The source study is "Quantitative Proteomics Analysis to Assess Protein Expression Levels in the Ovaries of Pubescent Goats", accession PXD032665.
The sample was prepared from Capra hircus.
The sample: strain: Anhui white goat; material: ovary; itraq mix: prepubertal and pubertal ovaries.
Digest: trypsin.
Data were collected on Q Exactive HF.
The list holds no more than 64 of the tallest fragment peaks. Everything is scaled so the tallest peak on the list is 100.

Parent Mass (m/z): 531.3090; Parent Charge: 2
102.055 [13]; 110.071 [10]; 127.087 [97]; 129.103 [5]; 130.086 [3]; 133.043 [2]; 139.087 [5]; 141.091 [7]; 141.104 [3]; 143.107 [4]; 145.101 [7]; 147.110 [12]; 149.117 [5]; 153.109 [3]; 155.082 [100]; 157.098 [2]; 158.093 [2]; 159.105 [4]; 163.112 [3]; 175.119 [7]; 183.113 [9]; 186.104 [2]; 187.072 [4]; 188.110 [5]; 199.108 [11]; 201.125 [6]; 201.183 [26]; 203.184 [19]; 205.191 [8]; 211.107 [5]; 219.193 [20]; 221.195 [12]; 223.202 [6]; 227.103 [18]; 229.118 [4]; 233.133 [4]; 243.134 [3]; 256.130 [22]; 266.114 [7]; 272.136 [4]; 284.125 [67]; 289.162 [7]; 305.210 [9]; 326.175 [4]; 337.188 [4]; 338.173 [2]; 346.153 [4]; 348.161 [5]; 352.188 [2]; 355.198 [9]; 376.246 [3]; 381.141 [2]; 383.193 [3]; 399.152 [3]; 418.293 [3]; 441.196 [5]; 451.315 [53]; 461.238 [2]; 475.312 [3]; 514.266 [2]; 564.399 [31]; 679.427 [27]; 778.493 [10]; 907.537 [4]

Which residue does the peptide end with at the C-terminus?
Lysine (K).

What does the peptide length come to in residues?
The peptide has 7 residues.

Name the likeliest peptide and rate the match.
GPEVDIK[iTRAQ8plex]
Reliability: strong
Alternative assignments: -

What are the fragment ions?
451.315: y_1 | 564.399: y_2 | 679.427: y_3 | 778.493: y_4 | 907.537: y_5 | 155.082: b_2 | 284.125: b_3 | 383.193: b_4 | 266.114: b_3-H2O | 127.087: a_2 | 256.130: a_3 | 355.198: a_4 | 199.108: int PE-CO | 201.125: int EV-CO | 211.107: int EV-H2O | 227.103: int PE | 229.118: int EV | 441.196: int PEVD | 102.055: immonium E | 305.210: intact tag

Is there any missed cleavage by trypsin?
No.

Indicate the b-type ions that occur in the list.
b2, b3 and b4.

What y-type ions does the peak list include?
y1, y2, y3, y4 and y5.